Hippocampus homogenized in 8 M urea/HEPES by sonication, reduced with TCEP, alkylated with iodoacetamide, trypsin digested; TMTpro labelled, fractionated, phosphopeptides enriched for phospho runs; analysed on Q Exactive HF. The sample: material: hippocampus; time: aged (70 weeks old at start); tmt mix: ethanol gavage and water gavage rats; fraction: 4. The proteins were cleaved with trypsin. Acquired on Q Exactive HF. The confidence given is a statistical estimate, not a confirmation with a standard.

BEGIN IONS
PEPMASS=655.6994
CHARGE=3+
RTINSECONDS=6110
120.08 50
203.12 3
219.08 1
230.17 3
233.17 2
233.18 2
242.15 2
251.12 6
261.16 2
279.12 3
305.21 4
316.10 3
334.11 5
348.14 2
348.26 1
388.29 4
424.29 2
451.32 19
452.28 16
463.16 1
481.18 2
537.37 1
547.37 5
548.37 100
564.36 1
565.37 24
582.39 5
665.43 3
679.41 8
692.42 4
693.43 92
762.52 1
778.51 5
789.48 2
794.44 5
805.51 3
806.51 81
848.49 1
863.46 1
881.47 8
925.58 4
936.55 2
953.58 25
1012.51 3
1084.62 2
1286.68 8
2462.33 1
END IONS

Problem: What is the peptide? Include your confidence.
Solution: (tmtpro)-FLQLFMSDMPK(tmtpro) - near certain, 99%

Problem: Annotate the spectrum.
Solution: {"451.32": "y1", "548.37": "y2", "679.41": "y3", "794.44": "y4", "881.47": "y5", "1012.51": "y6", "452.28": "b1", "565.37": "b2", "693.43": "b3", "806.51": "b4", "953.58": "b5", "1084.62": "b6", "1286.68": "b8", "863.46": "y5-18", "789.48": "b4-17", "936.55": "b5-17", "424.29": "a1", "537.37": "a2", "665.43": "a3", "778.51": "a4", "925.58": "a5", "219.08": "int(MS)", "233.17": "int(LF-28)", "242.15": "int(LQ)", "251.12": "int(FM-28)", "261.16": "int(LF)", "279.12": "int(FM)", "316.10": "int(MSD-18)", "334.11": "int(MSD)", "481.18": "int(FMSD)", "120.08": "immonium F", "305.21": "intact tag"}

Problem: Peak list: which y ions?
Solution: y1, y2, y3, y4, y5 and y6.